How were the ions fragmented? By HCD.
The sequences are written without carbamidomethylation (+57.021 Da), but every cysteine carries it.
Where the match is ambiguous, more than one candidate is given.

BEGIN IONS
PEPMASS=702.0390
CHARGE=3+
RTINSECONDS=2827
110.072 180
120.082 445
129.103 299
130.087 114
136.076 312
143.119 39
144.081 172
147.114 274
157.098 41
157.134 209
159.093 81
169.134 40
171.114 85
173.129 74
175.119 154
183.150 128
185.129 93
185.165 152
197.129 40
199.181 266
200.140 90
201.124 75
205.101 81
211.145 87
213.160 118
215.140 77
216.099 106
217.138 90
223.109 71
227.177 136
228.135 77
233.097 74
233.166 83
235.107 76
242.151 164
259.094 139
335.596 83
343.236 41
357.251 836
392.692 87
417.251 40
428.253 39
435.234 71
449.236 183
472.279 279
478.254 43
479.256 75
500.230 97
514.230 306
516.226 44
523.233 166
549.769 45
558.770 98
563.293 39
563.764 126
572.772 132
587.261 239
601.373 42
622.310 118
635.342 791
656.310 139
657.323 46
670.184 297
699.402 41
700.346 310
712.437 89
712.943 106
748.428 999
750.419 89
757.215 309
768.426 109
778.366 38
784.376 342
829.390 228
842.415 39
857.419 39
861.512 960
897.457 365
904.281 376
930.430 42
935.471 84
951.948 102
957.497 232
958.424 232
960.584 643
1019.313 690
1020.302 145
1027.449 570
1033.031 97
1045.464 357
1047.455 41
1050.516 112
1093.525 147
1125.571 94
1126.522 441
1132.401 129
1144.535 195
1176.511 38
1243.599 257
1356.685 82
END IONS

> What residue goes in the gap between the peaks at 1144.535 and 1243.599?
A gap of 99.064 fits valine (V), residue mass 99.068.

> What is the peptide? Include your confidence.
SYQHAIEESVVLIYDPIK (secure, 99%)

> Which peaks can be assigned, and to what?
immonium H 110.072 | y1-H2O 129.103 | y1-NH3 130.087 | immonium Y 136.076 | y1 147.114 | internal-AI-CO 157.134 | internal-PI-CO 183.150 | internal-AI 185.129 | internal-VL-CO 185.165 | internal-LI-CO 199.181 | internal-PI 211.145 | internal-VL 213.160 | a2 223.109 | internal-LI 227.177 | b2-H2O 233.097 | internal-EE 259.094 | y3 357.251 | y4 472.279 | internal-YQHA 500.230 | b9-H2O++ 514.230 | b4 516.226 | b9++ 523.233 | b10-H2O++ 563.764 | b10++ 572.772 | b5 587.261 | b11++ 622.310 | y5 635.342 | b6 700.346 | y6 748.428 | y13-H2O++ 750.419 | b7 829.390 | y7 861.512 | a8 930.430 | b8 958.424 | y8 960.584 | b9-H2O 1027.449 | b9 1045.464 | b10-H2O 1126.522 | b10 1144.535 | b11 1243.599 | b12 1356.685